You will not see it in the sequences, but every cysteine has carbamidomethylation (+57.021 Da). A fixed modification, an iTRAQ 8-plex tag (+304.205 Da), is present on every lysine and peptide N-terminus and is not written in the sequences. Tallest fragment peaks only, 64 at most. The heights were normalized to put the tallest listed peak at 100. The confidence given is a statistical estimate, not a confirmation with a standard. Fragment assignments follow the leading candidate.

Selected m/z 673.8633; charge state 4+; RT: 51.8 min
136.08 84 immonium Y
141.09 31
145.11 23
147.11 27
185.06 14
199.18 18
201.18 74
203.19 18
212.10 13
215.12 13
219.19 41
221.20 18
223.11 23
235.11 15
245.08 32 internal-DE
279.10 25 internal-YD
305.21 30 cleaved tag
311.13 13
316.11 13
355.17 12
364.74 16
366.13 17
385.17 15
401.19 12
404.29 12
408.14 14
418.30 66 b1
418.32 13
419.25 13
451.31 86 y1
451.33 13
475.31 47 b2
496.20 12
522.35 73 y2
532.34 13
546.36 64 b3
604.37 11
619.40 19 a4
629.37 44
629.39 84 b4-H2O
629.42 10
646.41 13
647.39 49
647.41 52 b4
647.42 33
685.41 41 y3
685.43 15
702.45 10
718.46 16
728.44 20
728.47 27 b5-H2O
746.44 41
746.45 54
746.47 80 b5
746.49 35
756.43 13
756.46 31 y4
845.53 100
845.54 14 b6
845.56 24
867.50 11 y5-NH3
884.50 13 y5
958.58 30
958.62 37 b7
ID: LGATVVLIGDSYDEAQAYAK (confident)
Mods: only the fixed ones; Elemental formula: C107[13C]14H194N28[15N]2O38; Precursor error: -12.6 ppm; Share of listed intensity explained: 47%; Bonds covered: 12 of 19; Protein: Threonine dehydratase (Ahy_A02g005563, A0A445E735); Species: Arachis hypogaea; Residues whose order the peaks leave open: I8-A15

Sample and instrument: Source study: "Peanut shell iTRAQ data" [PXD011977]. Organism: Arachis hypogaea. Digest: trypsin. Run on TripleTOF 5600.